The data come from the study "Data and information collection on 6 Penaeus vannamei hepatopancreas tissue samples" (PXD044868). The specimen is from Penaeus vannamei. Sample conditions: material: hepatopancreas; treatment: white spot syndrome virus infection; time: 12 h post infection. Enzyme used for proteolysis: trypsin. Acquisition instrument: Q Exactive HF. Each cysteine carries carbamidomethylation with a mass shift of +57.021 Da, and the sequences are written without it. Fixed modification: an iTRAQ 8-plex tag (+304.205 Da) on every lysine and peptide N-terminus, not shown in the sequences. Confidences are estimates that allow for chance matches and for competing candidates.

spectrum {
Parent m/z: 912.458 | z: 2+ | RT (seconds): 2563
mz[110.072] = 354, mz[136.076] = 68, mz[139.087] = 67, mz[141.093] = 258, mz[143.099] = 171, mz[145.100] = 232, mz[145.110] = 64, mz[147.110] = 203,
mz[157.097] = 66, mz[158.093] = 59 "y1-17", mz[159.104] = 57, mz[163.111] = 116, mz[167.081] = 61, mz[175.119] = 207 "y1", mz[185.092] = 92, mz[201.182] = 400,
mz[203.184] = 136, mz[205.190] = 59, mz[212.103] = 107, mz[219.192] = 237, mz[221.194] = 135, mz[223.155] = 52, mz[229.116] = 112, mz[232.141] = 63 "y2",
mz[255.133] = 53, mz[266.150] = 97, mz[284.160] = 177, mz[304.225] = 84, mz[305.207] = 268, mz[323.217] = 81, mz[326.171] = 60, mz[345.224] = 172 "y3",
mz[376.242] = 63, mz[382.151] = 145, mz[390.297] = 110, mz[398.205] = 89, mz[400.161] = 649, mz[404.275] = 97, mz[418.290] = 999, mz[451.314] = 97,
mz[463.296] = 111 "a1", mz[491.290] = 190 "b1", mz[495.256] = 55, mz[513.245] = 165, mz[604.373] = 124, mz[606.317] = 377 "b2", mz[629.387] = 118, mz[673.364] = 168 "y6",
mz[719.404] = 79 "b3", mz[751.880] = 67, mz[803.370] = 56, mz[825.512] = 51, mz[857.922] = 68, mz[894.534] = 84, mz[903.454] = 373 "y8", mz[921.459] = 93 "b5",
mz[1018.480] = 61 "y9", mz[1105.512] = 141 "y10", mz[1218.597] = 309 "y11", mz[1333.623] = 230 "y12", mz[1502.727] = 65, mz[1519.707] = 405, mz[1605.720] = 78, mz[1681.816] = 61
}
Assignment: WDLSDTEAQELGR (confidence 0.99)
Chemical formula: C71[13C]7H122N21[15N]O28 | Calculated mass: 1822.9004 Da | Bond coverage: 9 of 12 | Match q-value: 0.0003 | Taxon: Penaeus vannamei